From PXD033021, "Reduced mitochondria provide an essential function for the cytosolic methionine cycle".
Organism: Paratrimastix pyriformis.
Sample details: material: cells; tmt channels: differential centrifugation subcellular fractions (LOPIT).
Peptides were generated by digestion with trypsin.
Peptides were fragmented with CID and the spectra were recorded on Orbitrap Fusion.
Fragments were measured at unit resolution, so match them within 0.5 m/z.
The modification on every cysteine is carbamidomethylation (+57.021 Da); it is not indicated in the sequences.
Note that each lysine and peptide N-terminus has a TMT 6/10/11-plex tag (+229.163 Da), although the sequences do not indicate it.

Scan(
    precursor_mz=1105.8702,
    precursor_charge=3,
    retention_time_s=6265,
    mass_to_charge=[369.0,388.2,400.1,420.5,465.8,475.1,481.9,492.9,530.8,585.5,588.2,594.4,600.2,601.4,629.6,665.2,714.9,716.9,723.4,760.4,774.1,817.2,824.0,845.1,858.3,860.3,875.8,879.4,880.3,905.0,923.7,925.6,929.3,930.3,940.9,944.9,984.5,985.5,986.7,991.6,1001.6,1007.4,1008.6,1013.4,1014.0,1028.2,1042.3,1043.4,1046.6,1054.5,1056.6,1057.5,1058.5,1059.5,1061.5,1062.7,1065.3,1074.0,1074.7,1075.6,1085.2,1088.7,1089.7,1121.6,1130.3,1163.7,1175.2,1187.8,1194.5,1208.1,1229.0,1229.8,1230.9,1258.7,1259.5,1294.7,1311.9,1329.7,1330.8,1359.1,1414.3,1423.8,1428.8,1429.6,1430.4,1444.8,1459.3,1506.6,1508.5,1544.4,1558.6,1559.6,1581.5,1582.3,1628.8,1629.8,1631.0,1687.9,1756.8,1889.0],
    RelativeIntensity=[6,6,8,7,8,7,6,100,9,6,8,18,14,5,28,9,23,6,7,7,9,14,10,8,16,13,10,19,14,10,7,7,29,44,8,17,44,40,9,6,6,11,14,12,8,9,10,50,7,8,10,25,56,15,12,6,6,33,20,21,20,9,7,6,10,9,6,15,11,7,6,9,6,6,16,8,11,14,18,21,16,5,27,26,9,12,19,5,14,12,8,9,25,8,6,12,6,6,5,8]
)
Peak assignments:
629.6 y3+ +KPR
984.5 y6+ +PEE
492.9 y6++
1628.8 y12+
1756.8 y13+ +Q
1065.3 y17++
1194.5 y19++ +EE
1229.8 y20++ +A
1359.1 y22++ +EE
1508.5 y25++ +VAE
400.1 b2+ +AV
600.2 b4+ +AE
858.3 b6+ +EE
929.3 b7+ +A
1058.5 b8+ +E
1258.7 b10+ +EA
1329.7 b11+ +A
1559.6 b13+ +VM
1687.9 b14+ +Q
1414.3 y23-H2O++
714.9 y10++ or b12++
944.9 y14++ or b16++
1428.8 y10+ or b12+
601.4 b4+ isotope
1059.5 b8+ isotope
Call: AVAEEEAEEAAVMQAEAEEDPEEKPR - 0.99
Modifications: only the fixed ones | Theoretical neutral mass: 3314.5866 Da | Error: +0.7 ppm | Share of listed intensity explained: 36% | Bonds covered: 13 of 25 | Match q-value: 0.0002 | Protein: U3 small nucleolar RNA-associated protein 13 (PAPYR_5919, A0ABQ8UGI1) | Neutral mass: 3314.589 Da